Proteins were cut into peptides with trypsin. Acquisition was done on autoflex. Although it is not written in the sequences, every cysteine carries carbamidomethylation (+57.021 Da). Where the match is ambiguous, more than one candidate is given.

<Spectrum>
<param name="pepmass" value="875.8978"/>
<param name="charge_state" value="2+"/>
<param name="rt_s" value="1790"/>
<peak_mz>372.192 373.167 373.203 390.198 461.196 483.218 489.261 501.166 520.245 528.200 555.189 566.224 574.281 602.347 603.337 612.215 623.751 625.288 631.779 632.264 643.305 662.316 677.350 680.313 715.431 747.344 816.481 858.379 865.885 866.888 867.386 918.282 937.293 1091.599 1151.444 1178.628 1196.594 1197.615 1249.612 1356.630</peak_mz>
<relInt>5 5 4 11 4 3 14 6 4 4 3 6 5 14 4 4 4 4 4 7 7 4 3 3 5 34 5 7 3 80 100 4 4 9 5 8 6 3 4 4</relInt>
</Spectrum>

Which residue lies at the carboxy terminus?
Lysine (K)

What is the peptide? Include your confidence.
{"QEHCGCYTLLVENK": "99%"}

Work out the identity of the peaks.
372.192,y3-H2O
373.167,y3-NH3
390.198,y3
489.261,y4
555.189,b4
566.224,b9-H2O++
602.347,y5
612.215,b5
715.431,y6
747.344,y12++
816.481,y7
866.888,parent-H2O++
867.386,parent-NH3++
918.282,b7-NH3
1196.594,y10
1356.630,y11

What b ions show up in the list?
b4 and b5.

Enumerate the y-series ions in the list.
y3, y4, y5, y6, y7, y10, y11 and y12.